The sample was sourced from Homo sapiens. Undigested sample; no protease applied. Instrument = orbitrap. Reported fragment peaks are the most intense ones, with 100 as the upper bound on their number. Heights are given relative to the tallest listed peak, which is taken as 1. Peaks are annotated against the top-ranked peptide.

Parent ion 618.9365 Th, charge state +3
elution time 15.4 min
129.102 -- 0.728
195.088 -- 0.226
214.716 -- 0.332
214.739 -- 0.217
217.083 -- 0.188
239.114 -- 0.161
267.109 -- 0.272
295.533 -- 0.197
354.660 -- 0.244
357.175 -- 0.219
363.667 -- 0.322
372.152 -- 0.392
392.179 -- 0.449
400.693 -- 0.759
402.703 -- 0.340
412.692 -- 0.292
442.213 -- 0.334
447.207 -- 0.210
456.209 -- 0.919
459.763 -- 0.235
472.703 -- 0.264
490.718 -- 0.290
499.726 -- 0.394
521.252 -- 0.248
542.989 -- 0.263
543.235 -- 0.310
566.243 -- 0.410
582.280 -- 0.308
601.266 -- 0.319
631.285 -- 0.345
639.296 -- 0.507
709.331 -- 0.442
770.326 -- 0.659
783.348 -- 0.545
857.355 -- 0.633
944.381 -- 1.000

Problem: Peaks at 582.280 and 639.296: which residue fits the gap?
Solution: The gap amounts to 57.016; the matching residue is glycine (G) at residue mass 57.021.

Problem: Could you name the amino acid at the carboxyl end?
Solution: Serine [S].

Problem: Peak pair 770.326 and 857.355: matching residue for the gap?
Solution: Spacing 87.029 -> serine (S), residue mass 87.032.

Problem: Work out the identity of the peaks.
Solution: 944.381: y9 | 456.209: b10(2+) | 770.326: y7 | 857.355: y8 | 783.348: b9 | 639.296: b7 | 392.179: b9(2+) | 566.243: y5 | 499.726: b11(2+) | 372.152: y3 | 363.667: b8(2+) | 543.235: b12(2+) | 582.280: b6 | 490.718: b11-H2O(2+) | 267.109: int(HE) | 472.703: y9(2+) | 354.660: b8-H2O(2+) | 195.088: int(HG) | 447.207: b10-H2O(2+) | 217.083: y2-H2O | 239.114: int(HE-CO)

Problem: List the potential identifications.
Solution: SGRHGSGSGQSSGFGHHES
Confidence: 99%